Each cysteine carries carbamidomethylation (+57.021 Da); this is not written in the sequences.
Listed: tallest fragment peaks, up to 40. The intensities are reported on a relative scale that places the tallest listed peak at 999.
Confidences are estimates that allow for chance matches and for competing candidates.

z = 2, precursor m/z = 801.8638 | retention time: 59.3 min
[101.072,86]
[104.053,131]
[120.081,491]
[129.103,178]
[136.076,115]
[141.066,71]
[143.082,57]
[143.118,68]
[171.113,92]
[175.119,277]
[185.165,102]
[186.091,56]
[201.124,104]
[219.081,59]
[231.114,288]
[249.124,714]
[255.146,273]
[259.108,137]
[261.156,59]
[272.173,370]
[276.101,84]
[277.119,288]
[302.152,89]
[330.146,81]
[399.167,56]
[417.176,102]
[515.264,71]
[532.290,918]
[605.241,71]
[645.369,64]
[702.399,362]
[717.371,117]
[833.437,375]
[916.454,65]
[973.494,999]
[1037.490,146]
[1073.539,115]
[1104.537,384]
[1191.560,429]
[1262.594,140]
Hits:
#1 EFASMGM(+15.99)MGLPYPR (0.98)
Mods: oxidation on M7
Precursor mass error: +5.6 ppm
Explained intensity: 78%
Protein: Cyclohex-1-ene-1-carbonyl-CoA dehydrogenase (FUT82_13575, A0A0B7GZ80)
Location: 44-57
Ions assigned:
| m/z | ion |
|---|---|
| 104.053 | M immonium |
| 120.081 | F immonium |
| 136.076 | Y immonium |
| 143.118 | int. GL-CO |
| 171.113 | int. GL |
| 175.119 | y1 |
| 219.081 | int. SM |
| 249.124 | a2 |
| 255.146 | y2-NH3 |
| 259.108 | b2-H2O |
| 272.173 | y2 |
| 276.101 | int. SMG |
| 277.119 | b2 |
| 302.152 | int. MGL |
| 330.146 | b3-H2O |
| 417.176 | b4-H2O |
| 515.264 | y4-NH3 |
| 532.290 | y4 |
| 605.241 | b6-H2O |
| 645.369 | y5 |
| 702.399 | y6 |
| 833.437 | y7 |
| 973.494 | y9-CH4SO |
| 1037.490 | y9 |
| 1104.537 | y10-CH4SO |

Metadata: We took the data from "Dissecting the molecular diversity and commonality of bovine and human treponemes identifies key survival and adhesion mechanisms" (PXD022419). The sample: material: cell pellet. Digestion protease: trypsin. Analysis was carried out on Q Exactive.